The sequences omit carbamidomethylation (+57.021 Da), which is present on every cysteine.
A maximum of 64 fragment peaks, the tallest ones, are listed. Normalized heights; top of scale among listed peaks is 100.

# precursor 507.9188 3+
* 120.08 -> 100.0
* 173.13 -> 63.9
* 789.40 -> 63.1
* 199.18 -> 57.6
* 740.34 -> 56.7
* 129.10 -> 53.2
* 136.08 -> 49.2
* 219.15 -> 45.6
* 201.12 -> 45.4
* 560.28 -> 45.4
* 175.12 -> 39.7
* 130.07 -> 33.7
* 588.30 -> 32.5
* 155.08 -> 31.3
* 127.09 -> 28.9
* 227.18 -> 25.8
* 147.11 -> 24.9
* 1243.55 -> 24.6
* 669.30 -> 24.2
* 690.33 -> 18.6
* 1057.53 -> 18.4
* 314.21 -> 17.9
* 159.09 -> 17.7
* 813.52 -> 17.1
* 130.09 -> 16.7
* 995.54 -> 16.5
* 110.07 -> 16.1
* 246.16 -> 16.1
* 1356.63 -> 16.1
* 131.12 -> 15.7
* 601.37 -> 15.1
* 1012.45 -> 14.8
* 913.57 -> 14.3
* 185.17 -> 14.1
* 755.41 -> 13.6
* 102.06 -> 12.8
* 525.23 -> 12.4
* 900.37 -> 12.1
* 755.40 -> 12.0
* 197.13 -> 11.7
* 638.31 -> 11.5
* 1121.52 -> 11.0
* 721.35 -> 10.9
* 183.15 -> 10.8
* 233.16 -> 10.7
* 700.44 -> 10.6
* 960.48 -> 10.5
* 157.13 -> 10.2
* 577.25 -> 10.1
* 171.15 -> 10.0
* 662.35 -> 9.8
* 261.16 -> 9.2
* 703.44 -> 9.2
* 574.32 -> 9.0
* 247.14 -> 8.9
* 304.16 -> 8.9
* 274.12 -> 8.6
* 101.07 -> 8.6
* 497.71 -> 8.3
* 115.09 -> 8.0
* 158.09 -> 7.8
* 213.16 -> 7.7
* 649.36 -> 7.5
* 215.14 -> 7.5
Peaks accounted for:
147.11,y1
525.23,y5
638.31,y6
1121.52,y11
247.14,b2
304.16,b3
129.10,y1-H2O
130.09,y1-NH3
574.32,y6-CH4SO
721.35,y7-CH4SO
960.48,y10-CH4SO
1057.53,y11-CH4SO
219.15,a2
120.08,Imm-F
Match: FVGPPPAAM(+15.99)LSM(+15.99)GSK
P(correct): 90%
Close rivals: none close
Mods: oxidation on M9 and oxidation on M12
Elemental formula: C67H108N16O20S2
Explained intensity: 25%
Bond coverage: 6 of 14
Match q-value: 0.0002
Protein match: 3-methylcrotonyl-CoA carboxylase, putative (Tb08.10K10.840, Q57YQ4)
Location: 112-126
Protein's organism: Trypanosoma brucei
Residues whose order the peaks leave open: F1-V2, P5-M9, S11-S14

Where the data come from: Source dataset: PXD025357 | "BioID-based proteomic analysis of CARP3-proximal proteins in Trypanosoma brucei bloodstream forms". The sample was obtained from Trypanosoma brucei. Recorded for this sample: material: cells; time: bloodstream form. Peptides were produced with trypsin as the protease. The instrument used was Q Exactive. Fragment peaks have been charge-reduced to 1+ wherever their charge could be determined.